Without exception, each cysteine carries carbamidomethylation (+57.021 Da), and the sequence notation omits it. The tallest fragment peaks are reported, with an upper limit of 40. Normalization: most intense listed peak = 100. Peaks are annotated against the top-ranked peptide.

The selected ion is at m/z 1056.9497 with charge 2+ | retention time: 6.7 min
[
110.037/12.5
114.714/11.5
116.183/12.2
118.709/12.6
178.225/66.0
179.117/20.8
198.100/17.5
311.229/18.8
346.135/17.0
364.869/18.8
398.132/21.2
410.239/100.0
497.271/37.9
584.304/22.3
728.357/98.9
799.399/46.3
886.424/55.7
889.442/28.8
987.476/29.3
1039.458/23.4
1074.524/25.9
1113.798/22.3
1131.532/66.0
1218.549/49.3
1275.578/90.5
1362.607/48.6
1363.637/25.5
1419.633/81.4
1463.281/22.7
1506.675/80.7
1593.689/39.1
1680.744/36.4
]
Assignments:
346.135 → b4
410.239 → y4
497.271 → y5
584.304 → y6
728.357 → y8
799.399 → y9
886.424 → y10
987.476 → y11
1074.524 → y12
1131.532 → y13
1218.549 → y14
1275.578 → y15
1362.607 → y16
1419.633 → y17
1506.675 → y18
1593.689 → y19
1680.744 → y20
Top candidate: SSGNSSSSGSGSGSTSAGSSSPGAR(+10.01) - 0.99
Molecular formula: C70[13C]6H127N25[15N]4O41
Calculated monoisotopic mass: 2111.8827 Da
Order not fixed by the main ion series: S1-N4, G18-S19, P22-R25

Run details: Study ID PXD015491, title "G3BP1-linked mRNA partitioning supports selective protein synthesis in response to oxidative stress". Sample from Homo sapiens. Sample conditions: strain: PC-3; material: cells; extract: streptavidin pull-down of APEX-biotinylated proteins; silac mix: light empty-vector APEX control and heavy APEX-G3BP1. The proteins underwent trypsin digestion. Acquisition details: instrument Orbitrap Fusion Lumos, fragmentation HCD.